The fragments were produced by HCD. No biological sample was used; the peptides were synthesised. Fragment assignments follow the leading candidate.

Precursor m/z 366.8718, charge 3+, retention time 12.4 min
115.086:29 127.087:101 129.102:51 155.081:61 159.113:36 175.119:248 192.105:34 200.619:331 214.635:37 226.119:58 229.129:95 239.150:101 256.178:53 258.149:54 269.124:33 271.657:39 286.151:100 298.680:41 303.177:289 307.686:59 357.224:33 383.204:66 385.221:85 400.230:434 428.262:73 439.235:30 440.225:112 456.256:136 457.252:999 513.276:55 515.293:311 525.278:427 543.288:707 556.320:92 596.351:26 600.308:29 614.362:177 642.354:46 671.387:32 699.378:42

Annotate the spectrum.
175.119 y_1+, 303.177 y_2+, 400.230 y_3+, 200.619 y_3++, 457.252 y_4+, 229.129 y_4++, 556.320 y_5+, 256.178 b_2+, 385.221 b_3+, 456.256 b_4+, 543.288 b_5+, 642.354 b_6+, 699.378 b_7+, 286.151 y_2-NH3+, 383.204 y_3-NH3+, 192.105 y_3-NH3++, 440.225 y_4-NH3+, 239.150 b_2-NH3+, 439.235 b_4-NH3+, 525.278 b_5-H2O+, 357.224 a_3+, 428.262 a_4+, 515.293 a_5+, 614.362 a_6+, 671.387 a_7+, 127.087 internal GP-CO, 155.081 internal GP, 226.119 internal PQ

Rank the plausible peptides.
VREASVGPQR
Confidence: 0.99

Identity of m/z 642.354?
The signal at m/z 642.354 is annotated b_6+: the first 6 residues (VREASV), charge 1+.

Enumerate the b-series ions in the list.
b2, b3, b4, b5, b6 and b7.

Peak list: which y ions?
y1, y2, y3, y4 and y5.

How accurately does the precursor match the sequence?
From the calculated m/z, 366.8720, an error of -0.5 ppm follows.